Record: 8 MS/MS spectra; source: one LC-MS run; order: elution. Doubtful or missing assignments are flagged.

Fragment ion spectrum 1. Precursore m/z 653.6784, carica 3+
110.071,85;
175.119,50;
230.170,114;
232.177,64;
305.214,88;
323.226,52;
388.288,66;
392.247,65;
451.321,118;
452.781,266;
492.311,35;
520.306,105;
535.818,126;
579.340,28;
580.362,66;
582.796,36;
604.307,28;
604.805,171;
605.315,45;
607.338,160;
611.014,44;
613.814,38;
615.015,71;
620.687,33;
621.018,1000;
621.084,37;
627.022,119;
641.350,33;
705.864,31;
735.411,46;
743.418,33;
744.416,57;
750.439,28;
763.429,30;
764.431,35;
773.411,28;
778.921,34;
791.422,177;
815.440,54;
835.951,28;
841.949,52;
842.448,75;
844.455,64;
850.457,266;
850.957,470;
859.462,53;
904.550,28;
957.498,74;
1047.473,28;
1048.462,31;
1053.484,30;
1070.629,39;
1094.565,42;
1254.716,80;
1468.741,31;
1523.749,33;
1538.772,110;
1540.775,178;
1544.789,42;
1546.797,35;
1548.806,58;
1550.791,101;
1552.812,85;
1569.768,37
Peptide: (tmtpro)-SQSPSPS(ph)PAREK(tmtpro) (0.99)
Mass error: +0.7 ppm; Protein's organism: Homo sapiens; Measured neutral mass: 1958.013 Da
Peak annotations: 305.214 -> intact tag; 392.247 -> b1; 451.321 -> y1; 452.781 -> y5++; 492.311 -> a2; 520.306 -> b2; 535.818 -> y7-H3PO4++; 579.340 -> a3; 580.362 -> y2; 607.338 -> b3; 621.018 -> parent-H3PO4+++; 641.350 -> b10-H3PO4++; 705.864 -> b11-H3PO4++; 735.411 -> y11-H3PO4++; 763.429 -> a5; 773.411 -> b5-H2O; 791.422 -> b5; 904.550 -> y5; 957.498 -> b7-H3PO4; 1070.629 -> y7-H3PO4; 1254.716 -> y9-H3PO4

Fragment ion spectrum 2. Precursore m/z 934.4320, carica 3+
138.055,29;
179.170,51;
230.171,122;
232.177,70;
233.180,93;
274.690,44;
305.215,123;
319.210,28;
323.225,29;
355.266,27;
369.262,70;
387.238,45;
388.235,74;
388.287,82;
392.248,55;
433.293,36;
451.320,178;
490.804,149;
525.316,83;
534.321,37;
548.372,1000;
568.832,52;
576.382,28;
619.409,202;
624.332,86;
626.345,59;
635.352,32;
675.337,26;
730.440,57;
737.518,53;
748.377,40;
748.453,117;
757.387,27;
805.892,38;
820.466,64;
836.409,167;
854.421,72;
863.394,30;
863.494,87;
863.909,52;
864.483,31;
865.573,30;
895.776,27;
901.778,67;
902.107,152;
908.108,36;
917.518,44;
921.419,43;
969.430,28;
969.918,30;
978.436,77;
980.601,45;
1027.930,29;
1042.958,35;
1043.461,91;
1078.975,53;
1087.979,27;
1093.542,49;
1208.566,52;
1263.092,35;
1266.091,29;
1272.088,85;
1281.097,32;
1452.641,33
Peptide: (tmtpro)-K(tmtpro)QDS(ph)SDEDDDDDEAPK(tmtpro) (0.65); alternatively (tmtpro)-K(tmtpro)QDSS(ph)DEDDDDDEAPK(tmtpro) (0.35)
Same sequence; the site is what is uncertain.
Protein's organism: Homo sapiens; Measured neutral mass: 2800.274 Da
Peak annotations for the leading candidate: 274.690 -> y2++; 305.215 -> intact tag; 369.262 -> b1++; 433.293 -> b2++; 451.320 -> y1; 490.804 -> b3++; 525.316 -> b4-H3PO4++; 548.372 -> y2; 568.832 -> b5-H3PO4++; 619.409 -> y3; 626.345 -> b6-H3PO4++; 675.337 -> b6++; 730.440 -> y4-H2O; 737.518 -> b1; 748.377 -> b8-H3PO4++; 748.453 -> y4; 805.892 -> b9-H3PO4++; 865.573 -> b2; 901.778 -> parent-H3PO4+++; 902.107 -> parent-H3PO4+++ 13C; 969.918 -> b11++; 978.436 -> b12-H3PO4++; 980.601 -> b3; 1042.958 -> b13-H3PO4++; 1093.542 -> y7; 1208.566 -> y8; 1452.641 -> y10

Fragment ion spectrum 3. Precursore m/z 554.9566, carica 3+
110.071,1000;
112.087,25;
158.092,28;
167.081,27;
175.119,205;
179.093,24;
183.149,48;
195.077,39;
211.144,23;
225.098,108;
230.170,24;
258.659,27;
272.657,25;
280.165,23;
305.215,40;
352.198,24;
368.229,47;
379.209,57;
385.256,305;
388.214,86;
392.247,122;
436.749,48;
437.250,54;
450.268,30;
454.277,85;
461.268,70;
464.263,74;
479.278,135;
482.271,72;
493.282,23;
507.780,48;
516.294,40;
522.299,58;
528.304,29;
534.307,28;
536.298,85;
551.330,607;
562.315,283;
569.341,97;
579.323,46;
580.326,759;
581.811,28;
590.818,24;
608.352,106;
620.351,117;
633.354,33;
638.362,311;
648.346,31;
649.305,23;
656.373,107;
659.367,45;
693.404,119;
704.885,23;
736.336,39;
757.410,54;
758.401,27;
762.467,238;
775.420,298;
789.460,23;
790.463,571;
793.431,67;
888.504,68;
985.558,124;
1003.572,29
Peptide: (tmtpro)-SSTPLHSPS(ph)PIR (0.99)
Mass error: +1.0 ppm; Protein's organism: Homo sapiens; Measured neutral mass: 1661.848 Da
Peak annotations: 110.071 -> imm. H; 112.087 -> imm. R-NH3; 158.092 -> y1-NH3; 175.119 -> y1; 183.149 -> int PL-CO; 211.144 -> int PL; 225.098 -> int HS; 305.215 -> intact tag; 368.229 -> y3-NH3; 385.256 -> y3; 388.214 -> y7-H3PO4++; 392.247 -> b1; 454.277 -> y4-H3PO4; 461.268 -> b2-H2O; 464.263 -> b6++; 479.278 -> b2; 493.282 -> y9-H3PO4++; 507.780 -> b7++; 522.299 -> parent-H3PO4+++; 551.330 -> y5-H3PO4; 562.315 -> b3-H2O; 580.326 -> b3; 590.818 -> b9-H3PO4++; 638.362 -> y6-H3PO4; 649.305 -> y5; 659.367 -> b4-H2O; 736.336 -> y6; 762.467 -> a5; 775.420 -> y7-H3PO4; 790.463 -> b5; 888.504 -> y8-H3PO4; 985.558 -> y9-H3PO4

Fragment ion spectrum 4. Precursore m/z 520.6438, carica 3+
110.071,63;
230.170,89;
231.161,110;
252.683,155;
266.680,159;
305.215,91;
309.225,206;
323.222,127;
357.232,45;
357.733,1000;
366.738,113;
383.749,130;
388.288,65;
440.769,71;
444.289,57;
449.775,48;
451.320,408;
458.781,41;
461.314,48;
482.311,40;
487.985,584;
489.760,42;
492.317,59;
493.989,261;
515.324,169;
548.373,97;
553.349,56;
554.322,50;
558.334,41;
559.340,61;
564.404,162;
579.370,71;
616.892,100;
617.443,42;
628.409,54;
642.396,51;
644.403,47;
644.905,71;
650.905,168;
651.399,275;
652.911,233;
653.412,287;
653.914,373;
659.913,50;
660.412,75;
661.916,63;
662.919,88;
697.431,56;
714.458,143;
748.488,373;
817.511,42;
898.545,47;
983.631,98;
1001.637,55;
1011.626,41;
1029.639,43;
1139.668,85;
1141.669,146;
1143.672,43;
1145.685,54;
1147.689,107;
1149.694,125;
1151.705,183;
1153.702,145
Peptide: (tmtpro)-RAIS(ph)PSIK(tmtpro) (0.99)
Mass error: +0.2 ppm; Protein's organism: Homo sapiens; Measured neutral mass: 1558.910 Da
Peak annotations: 231.161 -> b1++; 266.680 -> b2++; 305.215 -> intact tag; 323.222 -> b3++; 357.733 -> b4-H3PO4++; 449.775 -> b6-H3PO4++; 451.320 -> y1; 461.314 -> b1; 487.985 -> parent-H3PO4+++; 489.760 -> b6-H2O++; 515.324 -> b2-NH3; 564.404 -> y2; 617.443 -> a3; 628.409 -> b3-NH3; 714.458 -> b4-H3PO4; 748.488 -> y4; 817.511 -> y5-H3PO4; 898.545 -> b6-H3PO4; 1001.637 -> y7-H3PO4; 1011.626 -> b7-H3PO4

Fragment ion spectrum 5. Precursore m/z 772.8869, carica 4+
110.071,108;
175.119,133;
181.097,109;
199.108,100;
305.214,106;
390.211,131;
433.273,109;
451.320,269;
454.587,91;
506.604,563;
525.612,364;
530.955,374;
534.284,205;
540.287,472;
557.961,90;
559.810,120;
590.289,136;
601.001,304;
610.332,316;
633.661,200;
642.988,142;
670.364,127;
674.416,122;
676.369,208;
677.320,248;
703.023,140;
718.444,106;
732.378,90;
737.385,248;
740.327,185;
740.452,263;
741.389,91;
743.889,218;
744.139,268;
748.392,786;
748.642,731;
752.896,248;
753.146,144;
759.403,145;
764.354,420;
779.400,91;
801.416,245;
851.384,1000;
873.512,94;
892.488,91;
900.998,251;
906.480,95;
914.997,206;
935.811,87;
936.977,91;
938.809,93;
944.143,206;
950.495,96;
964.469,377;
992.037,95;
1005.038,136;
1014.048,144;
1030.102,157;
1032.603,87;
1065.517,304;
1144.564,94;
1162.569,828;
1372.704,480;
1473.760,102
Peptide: (tmtpro)-LREQGTESRSS(ph)TPLPTISSSAENTR (0.45); alternatively (tmtpro)-LREQGTESRS(ph)STPLPTISSSAENTR (0.25); alternatively (tmtpro)-LREQGTES(ph)RSSTPLPTISSSAENTR (0.20)
Same sequence; the site is what is uncertain.
Protein's organism: Homo sapiens; Measured neutral mass: 3087.518 Da
Peak annotations for the leading candidate: 175.119 -> y1; 181.097 -> int TP-H2O; 199.108 -> int TP; 305.214 -> intact tag; 390.211 -> y3; 454.587 -> b9+++; 559.810 -> b7++; 590.289 -> y5; 642.988 -> b14+++; 677.320 -> y6; 737.385 -> y14++; 748.392 -> parent-H3PO4++++; 748.642 -> parent-H3PO4++++ 13C; 759.403 -> b11-H3PO4++; 764.354 -> y7; 851.384 -> y8; 914.997 -> b14-H3PO4++; 936.977 -> y18-H3PO4++; 964.469 -> y9; 1014.048 -> b16-H3PO4++; 1065.517 -> y10; 1144.564 -> y11-H2O; 1162.569 -> y11; 1372.704 -> y13; 1473.760 -> y14

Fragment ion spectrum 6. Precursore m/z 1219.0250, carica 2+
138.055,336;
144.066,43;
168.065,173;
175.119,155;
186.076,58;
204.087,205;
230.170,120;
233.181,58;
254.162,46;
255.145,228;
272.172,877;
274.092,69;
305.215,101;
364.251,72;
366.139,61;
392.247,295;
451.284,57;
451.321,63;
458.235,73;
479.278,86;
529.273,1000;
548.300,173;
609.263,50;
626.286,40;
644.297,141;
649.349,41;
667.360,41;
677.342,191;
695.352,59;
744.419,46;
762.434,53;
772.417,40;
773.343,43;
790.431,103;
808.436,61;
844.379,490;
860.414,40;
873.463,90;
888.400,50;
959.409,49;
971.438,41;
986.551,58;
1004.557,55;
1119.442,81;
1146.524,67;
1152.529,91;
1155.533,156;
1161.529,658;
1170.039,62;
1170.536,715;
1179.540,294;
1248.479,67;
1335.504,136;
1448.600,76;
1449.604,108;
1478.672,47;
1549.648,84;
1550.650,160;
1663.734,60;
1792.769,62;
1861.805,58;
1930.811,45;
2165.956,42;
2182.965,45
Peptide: (tmtpro)-SSS(ph)EITLSEC(cam)DAEDAGEPR (0.95)
Mass error: +1.2 ppm; Protein's organism: Homo sapiens; Measured neutral mass: 2436.035 Da
Peak annotations: 175.119 -> y1; 254.162 -> y2-H2O; 255.145 -> y2-NH3; 272.172 -> y2; 305.215 -> intact tag; 364.251 -> a1; 392.247 -> b1; 451.284 -> a2; 458.235 -> y4; 479.278 -> b2; 529.273 -> y5; 548.300 -> b3-H3PO4; 626.286 -> y6-H2O; 644.297 -> y6; 677.342 -> b4-H3PO4; 773.343 -> y7; 790.431 -> b5-H3PO4; 844.379 -> y8; 860.414 -> a5; 888.400 -> b5; 959.409 -> y9; 971.438 -> b6-H2O; 1004.557 -> b7-H3PO4; 1119.442 -> y10; 1170.039 -> parent-H3PO4++; 1248.479 -> y11; 1335.504 -> y12; 1448.600 -> y13; 1449.604 -> y13 13C; 1549.648 -> y14

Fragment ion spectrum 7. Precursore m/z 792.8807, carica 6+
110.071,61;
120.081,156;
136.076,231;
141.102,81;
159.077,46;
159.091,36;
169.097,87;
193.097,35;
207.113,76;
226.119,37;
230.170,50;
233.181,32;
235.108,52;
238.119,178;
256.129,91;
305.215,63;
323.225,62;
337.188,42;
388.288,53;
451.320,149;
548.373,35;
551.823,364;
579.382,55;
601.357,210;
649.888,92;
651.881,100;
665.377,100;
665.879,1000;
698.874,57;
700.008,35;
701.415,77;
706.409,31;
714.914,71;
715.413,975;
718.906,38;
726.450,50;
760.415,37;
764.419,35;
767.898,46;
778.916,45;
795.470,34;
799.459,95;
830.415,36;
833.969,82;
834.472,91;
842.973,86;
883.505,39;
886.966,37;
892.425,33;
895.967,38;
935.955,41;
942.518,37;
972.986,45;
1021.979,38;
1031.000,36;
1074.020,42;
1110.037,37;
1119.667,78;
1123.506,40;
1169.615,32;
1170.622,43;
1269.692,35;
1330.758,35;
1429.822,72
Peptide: (tmtpro)-K(tmtpro)YSDVEVPASVTGYSFASDGDSGTC(cam)S(ph)PLRHS(ph)FQK(tmtpro) (0.75); alternatively (tmtpro)-K(tmtpro)YSDVEVPASVTGYSFASDGDS(ph)GTC(cam)SPLRHS(ph)FQK(tmtpro) (0.05); alternatively other (0.20)
Same sequence; the site is what is uncertain.
Measured neutral mass: 4751.241 Da
Peak annotations for the leading candidate: 110.071 -> imm. H; 120.081 -> imm. F; 136.076 -> imm. Y; 141.102 -> int PA-CO; 159.077 -> int AS; 169.097 -> int PA; 207.113 -> int SF-CO; 235.108 -> int SF; 238.119 -> int PAS-H2O; 256.129 -> int PAS; 305.215 -> intact tag; 451.320 -> y1; 551.823 -> b4++; 579.382 -> y2; 601.357 -> b5++; 649.888 -> y8-H3PO4++; 665.879 -> b6++; 698.874 -> y8++; 706.409 -> b7-H2O++; 715.413 -> b7++; 726.450 -> y3; 795.470 -> y4-H3PO4; 799.459 -> b9++; 833.969 -> b10-H2O++; 834.472 -> b10-H2O++ 13C; 842.973 -> b10++; 883.505 -> b11-H2O++; 935.955 -> y13-H3PO4++; 1021.979 -> y15-H3PO4++; 1330.758 -> b6; 1429.822 -> b7

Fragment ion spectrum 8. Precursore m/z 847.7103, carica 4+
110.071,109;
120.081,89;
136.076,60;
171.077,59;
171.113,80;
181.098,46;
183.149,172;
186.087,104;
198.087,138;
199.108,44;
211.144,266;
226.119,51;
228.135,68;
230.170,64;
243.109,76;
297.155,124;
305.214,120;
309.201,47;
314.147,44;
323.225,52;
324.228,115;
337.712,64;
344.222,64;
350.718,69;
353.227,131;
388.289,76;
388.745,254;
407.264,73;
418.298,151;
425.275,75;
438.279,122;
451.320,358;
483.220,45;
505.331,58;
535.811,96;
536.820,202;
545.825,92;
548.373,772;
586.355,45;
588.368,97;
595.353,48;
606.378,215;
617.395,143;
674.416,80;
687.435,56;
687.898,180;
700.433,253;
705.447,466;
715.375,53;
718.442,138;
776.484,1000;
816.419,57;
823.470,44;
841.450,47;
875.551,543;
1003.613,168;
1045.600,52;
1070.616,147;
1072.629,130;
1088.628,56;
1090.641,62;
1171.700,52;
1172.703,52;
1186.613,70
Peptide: (tmtpro)-ISTVAVQSVNAGAPLITSTSPTTATS(ph)PK(tmtpro) (0.90)
Mass error: -2.2 ppm; Protein's organism: Homo sapiens; Measured neutral mass: 3386.812 Da
Peak annotations: 171.113 -> int VA; 181.098 -> int PT-H2O; 183.149 -> int PL-CO; 186.087 -> int NA; 199.108 -> int PT; 211.144 -> int PL; 226.119 -> int GAP; 228.135 -> int VQ; 243.109 -> int NAG; 297.155 -> int AGAP; 305.214 -> intact tag; 309.201 -> y3-H3PO4++; 314.147 -> int NAGA; 324.228 -> int PLI; 418.298 -> b1; 425.275 -> int PLIT; 451.320 -> y1; 505.331 -> b2; 548.373 -> y2; 588.368 -> b3-H2O; 606.378 -> b3; 617.395 -> y3-H3PO4; 687.435 -> b4-H2O; 705.447 -> b4; 715.375 -> y3; 718.442 -> y4-H3PO4; 776.484 -> b5; 816.419 -> y4; 875.551 -> b6; 1003.613 -> b7; 1072.629 -> b8-H2O; 1088.628 -> y8-H3PO4; 1090.641 -> b8; 1171.700 -> b9-H2O; 1172.703 -> b9-H2O 13C; 1186.613 -> y8

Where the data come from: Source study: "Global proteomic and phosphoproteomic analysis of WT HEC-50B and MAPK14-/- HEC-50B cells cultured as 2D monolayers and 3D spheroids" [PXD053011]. The biological material was derived from Homo sapiens. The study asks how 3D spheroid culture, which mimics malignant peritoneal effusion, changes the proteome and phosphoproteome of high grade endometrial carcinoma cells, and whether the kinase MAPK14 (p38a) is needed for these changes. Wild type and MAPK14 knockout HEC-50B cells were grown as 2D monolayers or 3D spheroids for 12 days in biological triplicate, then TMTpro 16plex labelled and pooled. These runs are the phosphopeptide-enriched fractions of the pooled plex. Recorded for this sample: strain: HEC-50B; material: cells; time: 12 days culture; extract: phosphopeptides (Fe-NTA enrichment); mixed conditions: wild type and MAPK14 knockout, 2D monolayer and 3D spheroid; fraction: 2. Digest: trypsin. Fragmentation by HCD; spectra measured on Orbitrap Exploris 480.